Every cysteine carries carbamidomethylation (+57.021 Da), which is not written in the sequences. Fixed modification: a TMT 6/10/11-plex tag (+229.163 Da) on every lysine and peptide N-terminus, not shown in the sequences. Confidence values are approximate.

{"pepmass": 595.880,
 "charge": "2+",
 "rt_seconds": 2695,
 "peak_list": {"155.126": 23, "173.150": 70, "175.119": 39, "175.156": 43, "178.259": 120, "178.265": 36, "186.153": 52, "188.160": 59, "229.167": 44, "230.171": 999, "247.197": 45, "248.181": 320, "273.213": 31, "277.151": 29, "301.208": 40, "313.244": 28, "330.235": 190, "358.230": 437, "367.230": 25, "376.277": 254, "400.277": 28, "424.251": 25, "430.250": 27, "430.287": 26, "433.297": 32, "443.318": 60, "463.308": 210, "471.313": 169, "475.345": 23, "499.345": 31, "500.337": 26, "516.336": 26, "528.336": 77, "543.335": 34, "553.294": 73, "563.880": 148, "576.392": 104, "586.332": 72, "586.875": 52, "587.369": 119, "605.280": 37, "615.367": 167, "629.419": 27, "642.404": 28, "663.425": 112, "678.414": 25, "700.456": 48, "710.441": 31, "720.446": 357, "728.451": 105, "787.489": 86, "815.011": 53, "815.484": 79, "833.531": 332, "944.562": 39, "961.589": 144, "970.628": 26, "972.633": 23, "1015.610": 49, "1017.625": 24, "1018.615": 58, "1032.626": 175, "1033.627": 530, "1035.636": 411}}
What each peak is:
ion	m/z
cleaved tag	230.171
a1	330.235
b1	358.230
y1	376.277
a2	443.318
y2	463.308
b2	471.313
a3	500.337
b3	528.336
y3	576.392
p-H2O²⁺	586.875
p-NH3²⁺	587.369
b4	615.367
y4	663.425
a5	700.456
b5-H2O	710.441
y5	720.446
b5	728.451
a6	787.489
b6	815.484
y6	833.531
Sequences that fit:
1. QLGSLSK (99%)
Theoretical neutral mass: 1189.7436 Da
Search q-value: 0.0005
Measured neutral mass: 1189.745 Da
Residues whose order the peaks leave open: none

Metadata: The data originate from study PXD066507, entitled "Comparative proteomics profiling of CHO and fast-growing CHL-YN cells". The sample was obtained from Cricetulus griseus. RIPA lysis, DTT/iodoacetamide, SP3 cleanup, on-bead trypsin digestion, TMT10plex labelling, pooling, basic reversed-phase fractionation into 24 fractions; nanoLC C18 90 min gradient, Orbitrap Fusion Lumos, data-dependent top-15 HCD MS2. Experimental condition: tmt channels: CHO-K1-IgG cells, CHL-YN-IgG cells, lung tissue (triplicates); fraction: 24. Proteins were cut into peptides with trypsin. Setup: Orbitrap Fusion Lumos, HCD.